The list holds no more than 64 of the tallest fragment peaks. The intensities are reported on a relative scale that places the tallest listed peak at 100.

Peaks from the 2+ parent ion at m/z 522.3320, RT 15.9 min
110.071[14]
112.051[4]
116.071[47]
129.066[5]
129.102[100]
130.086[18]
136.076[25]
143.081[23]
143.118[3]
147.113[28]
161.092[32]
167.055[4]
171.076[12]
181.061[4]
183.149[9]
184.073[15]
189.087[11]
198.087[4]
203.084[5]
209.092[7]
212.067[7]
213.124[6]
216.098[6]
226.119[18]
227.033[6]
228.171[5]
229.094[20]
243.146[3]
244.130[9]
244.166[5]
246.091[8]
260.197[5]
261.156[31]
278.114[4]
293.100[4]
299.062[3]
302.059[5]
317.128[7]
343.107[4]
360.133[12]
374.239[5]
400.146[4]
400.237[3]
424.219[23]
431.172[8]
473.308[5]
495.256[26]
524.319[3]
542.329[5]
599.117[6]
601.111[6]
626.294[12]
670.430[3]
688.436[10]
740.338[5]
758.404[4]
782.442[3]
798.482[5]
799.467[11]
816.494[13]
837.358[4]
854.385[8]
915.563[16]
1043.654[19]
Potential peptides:
* KVQSKVNLK | almost certain, 99%
Modified residues: none
Molecular formula: C46H86N14O13
Error: -0.4 ppm
Protein's organism: Homo sapiens
Labelled peaks: y1-H2O at 129.102, y1-NH3 at 130.086, y1 at 147.113, b2 at 228.171, y2 at 260.197, y3 at 374.239, y7-NH3 2+ at 400.237, y4 at 473.308, b6 at 670.430, y6 at 688.436, y7-H2O at 798.482, y7-NH3 at 799.467, y7 at 816.494, y8 at 915.563, precursor at 1043.654
Another precursor seems to contribute: STNNMAYNK [z=2] - b2 at 189.087, y2 at 261.156, y3 at 424.219, y4 at 495.256, y5 at 626.294, y6 at 740.338, y7 at 854.385

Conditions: The sample comes from Homo sapiens. The sample: material: lung tumor tissue; clinical group: non-small cell lung carcinoma; extract: MHC class I immunoprecipitation (W6/32), eluted peptides. Digestion: none; peptides measured without protease treatment. The instrument used was orbitrap.